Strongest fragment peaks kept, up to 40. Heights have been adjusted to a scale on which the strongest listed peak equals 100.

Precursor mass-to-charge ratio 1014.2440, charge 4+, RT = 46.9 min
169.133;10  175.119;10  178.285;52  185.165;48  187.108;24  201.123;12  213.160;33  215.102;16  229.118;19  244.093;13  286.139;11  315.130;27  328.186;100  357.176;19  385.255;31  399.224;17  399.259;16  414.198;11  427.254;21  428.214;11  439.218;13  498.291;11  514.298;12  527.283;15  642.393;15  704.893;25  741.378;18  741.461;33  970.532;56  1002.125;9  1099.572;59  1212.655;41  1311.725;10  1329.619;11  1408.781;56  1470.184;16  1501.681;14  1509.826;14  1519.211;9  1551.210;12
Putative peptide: LVDVAQDLVVTEDDC(+57.02)GTHEGIM(+15.99)MTPVIEGGDVKEPLR (prob. 55%); alternatively LVDVAQDLVVTEDDC(+57.02)GTHEGIMM(+15.99)TPVIEGGDVKEPLR (prob. 45%)
Source protein: DNA-directed RNA polymerase subunit beta' (rpoC, P0A8T8)
Location: 800-836
Peak annotations (first sequence):
169.133;10 [?]  175.119;10 [y1]  178.285;52 [?]  185.165;48 [a2]  187.108;24 [VD-CO internal]  201.123;12 [VT internal]  213.160;33 [b2]  215.102;16 [VD internal]  229.118;19 [DL internal]  244.093;13 [QD internal]  286.139;11 [DVA internal]  315.130;27 [AQD internal]  328.186;100 [b3]  357.176;19 [QDL internal]  385.255;31 [y3]  399.224;17 [VIEG internal]  399.259;16 [a4]  414.198;11 [DVAQ internal]  427.254;21 [b4]  428.214;11 [AQDL internal]  439.218;13 [?]  498.291;11 [b5]  514.298;12 [y4]  527.283;15 [?]  642.393;15 [y5]  704.893;25 [y13(2+)]  741.378;18 [b7]  741.461;33 [y6]  970.532;56 [y9]  1002.125;9 [?]  1099.572;59 [y10]  1212.655;41 [y11]  1311.725;10 [y12]  1329.619;11 [?]  1408.781;56 [y13]  1470.184;16 [?]  1501.681;14 [y27(2+)]  1509.826;14 [y14]  1519.211;9 [y28-CH4SO(2+)]  1551.210;12 [y28(2+)]

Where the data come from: This sample is of Escherichia coli origin. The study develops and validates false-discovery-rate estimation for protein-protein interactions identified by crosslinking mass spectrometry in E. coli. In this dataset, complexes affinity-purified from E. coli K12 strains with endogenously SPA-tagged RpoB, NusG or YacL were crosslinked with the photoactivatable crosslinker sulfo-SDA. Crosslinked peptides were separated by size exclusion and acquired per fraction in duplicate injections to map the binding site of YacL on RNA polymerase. Experimental condition: run type: fraction series; strain: K12; material: affinity pull-down eluate from cell lysate; genotype: SPA-tagged nusG; treatment: anti-FLAG pull-down, bait NusG; extract: sulfo-SDA crosslinked tryptic peptides, peptide size exclusion fraction; fraction: SEC fraction 06. The protein sample was treated with trypsin for digestion. Note that the instrument was Orbitrap Fusion Lumos.